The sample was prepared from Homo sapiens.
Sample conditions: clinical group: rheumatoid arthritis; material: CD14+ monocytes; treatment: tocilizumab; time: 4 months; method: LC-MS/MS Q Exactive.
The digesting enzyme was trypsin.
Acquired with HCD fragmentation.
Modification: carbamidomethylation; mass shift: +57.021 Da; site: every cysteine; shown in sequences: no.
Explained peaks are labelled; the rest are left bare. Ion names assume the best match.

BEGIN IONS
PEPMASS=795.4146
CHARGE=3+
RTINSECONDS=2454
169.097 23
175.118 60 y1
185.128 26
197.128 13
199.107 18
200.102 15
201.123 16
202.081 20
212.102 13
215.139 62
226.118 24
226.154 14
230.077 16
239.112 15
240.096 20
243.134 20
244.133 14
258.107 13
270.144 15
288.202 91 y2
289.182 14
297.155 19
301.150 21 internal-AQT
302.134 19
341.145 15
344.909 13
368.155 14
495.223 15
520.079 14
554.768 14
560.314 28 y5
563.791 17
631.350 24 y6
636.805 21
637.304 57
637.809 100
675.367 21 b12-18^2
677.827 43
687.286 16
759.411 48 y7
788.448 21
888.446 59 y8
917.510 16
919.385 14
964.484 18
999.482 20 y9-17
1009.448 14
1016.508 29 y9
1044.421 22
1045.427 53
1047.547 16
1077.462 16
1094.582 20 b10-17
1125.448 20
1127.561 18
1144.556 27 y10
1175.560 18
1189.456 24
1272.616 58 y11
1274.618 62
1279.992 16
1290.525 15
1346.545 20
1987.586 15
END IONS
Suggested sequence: EKQAQLAQTLQQQEQASQGLR picked at isotope +1 0.85; else something else 0.15
Mods: none | Formula: C98H167N33O36 | Calculated mass: 2382.2251 Da | Matched intensity: 31% | Precursor neutral mass: 2383.222 Da (M+1 peak) | Order taken from the database: E1-L10, S17-G19